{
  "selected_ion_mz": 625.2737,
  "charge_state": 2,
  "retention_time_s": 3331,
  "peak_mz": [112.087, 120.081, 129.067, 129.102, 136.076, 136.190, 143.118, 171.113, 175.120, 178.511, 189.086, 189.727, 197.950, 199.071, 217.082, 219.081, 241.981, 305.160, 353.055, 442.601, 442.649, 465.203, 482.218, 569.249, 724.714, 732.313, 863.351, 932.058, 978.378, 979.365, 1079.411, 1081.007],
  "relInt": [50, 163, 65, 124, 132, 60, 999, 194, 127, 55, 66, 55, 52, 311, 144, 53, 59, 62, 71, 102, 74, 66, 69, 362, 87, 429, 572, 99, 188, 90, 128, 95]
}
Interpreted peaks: y1 +R 175.120, y3 +C(cam)F 482.218, y4 +S 569.249, y5 +Y 732.313, y6 +M 863.351, y7 +D 978.378, b2 +GL 171.113, y2-NH3 305.160, a2 143.118, int(TD-CO) 189.086, int(TD-H2O) 199.071, int(TD) 217.082, Imm-R-NH3 112.087, Imm-F 120.081, Imm-Y 136.076
Likeliest peptide: GLTDMYSC(cam)FR
P(correct): 0.99
Modified residues: carbamidomethylation on C8; Chemical formula: C53H80N14O17S2; Calculated mass: 1248.5267 Da; Mass error: +4.9 ppm; Bond coverage: 7 of 9; Protein match: Leucine rich repeat-containing protein (HMPREF9195_00180, A0AA87TG20); Precursor neutral mass: 1248.533 Da; Order not shown by the fragments: G1-L2, C8-F9

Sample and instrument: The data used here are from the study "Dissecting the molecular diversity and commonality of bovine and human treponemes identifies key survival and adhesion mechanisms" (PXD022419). Recorded for this sample: material: cell pellet. Proteolysis: trypsin. Run on Q Exactive.